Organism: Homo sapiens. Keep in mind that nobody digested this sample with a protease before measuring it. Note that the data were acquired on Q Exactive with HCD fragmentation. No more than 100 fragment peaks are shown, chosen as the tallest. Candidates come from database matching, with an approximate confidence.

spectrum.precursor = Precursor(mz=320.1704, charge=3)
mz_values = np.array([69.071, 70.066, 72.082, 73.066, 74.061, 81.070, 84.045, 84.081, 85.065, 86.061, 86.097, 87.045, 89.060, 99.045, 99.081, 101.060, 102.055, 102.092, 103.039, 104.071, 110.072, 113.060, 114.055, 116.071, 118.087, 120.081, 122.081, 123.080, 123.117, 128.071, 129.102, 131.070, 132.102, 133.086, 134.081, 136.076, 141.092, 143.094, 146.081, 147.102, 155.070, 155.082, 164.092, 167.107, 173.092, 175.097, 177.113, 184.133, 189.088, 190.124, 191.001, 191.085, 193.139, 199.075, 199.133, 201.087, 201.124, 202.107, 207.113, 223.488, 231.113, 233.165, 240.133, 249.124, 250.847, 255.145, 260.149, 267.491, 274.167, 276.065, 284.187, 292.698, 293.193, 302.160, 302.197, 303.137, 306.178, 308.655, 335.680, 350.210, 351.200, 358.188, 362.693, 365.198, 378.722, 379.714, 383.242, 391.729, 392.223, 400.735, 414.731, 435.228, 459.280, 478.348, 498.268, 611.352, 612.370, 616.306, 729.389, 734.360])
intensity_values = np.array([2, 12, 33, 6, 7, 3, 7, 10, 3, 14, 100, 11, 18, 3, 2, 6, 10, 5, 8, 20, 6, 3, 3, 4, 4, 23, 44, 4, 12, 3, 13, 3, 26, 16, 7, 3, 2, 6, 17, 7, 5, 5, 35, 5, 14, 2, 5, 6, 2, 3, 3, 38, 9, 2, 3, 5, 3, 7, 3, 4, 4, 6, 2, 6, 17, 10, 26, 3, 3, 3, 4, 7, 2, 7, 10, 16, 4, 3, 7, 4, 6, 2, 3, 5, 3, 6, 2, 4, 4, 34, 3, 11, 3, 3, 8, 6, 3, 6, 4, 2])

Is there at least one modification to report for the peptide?
No modifications to list.

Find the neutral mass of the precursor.
957.489 Da; that is (m/z − 1.00728) times 3.

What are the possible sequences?
AEFLDKHV 99%

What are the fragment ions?
118.087,y1
255.145,y2
383.242,y3
498.268,y4
611.352,y5
306.178,y5²⁺
379.714,y6²⁺
201.087,b2
435.228,y7-H2O²⁺
173.092,a2
72.082,V immonium
84.045,E-H2O immonium
84.081,K-NH3 immonium
86.097,L/I immonium
102.055,E immonium
110.072,H immonium
120.081,F immonium

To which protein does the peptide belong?
Squalene synthase (FDFT1, P37268), residues 155 to 162.

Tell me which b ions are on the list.
b2.

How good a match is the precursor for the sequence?
That is an error of -2.7 ppm, since the calculated m/z is 320.1713.